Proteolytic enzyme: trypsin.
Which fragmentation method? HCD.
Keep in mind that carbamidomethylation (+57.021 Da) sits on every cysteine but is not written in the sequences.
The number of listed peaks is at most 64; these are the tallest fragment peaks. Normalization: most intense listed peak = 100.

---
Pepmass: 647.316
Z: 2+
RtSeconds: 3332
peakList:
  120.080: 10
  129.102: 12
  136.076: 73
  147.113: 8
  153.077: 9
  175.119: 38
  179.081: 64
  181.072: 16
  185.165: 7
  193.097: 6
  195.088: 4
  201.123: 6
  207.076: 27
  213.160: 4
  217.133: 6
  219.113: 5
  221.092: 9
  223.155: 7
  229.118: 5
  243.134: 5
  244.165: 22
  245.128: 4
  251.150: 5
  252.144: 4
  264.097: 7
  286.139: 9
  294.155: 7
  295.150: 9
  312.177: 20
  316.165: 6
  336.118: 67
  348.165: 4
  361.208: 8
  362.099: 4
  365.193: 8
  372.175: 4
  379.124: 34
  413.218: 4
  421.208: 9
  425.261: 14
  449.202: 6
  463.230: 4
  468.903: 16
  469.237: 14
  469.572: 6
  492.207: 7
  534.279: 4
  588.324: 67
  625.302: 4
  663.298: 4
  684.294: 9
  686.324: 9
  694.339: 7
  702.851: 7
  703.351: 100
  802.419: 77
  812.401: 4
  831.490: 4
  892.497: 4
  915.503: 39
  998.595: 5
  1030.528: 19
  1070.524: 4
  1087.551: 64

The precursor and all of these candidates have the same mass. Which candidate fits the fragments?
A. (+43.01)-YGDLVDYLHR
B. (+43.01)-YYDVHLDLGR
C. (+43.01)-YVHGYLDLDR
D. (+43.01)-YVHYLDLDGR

A. Ion types: b and y; matched: 13 for A, 3 for B, 4 for C and 3 for D.

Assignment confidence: firm, 99%
Identified fragments:
mz,ion
175.119,y1 +R
312.177,y2 +H
425.261,y3 +L
588.324,y4 +Y
703.351,y5 +D
802.419,y6 +V
915.503,y7 +L
1030.528,y8 +D
1087.551,y9 +G
207.076,b1 +(+43.01)-Y
264.097,b2 +G
379.124,b3 +D
492.207,b4 +L
295.150,y2-NH3
686.324,y5-NH3
1070.524,y9-NH3
179.081,a1
185.165,int LV-CO
201.123,int DL-CO
213.160,int LV
223.155,int LH-CO
229.118,int DL
251.150,int LH
286.139,int GDL
136.076,immonium Y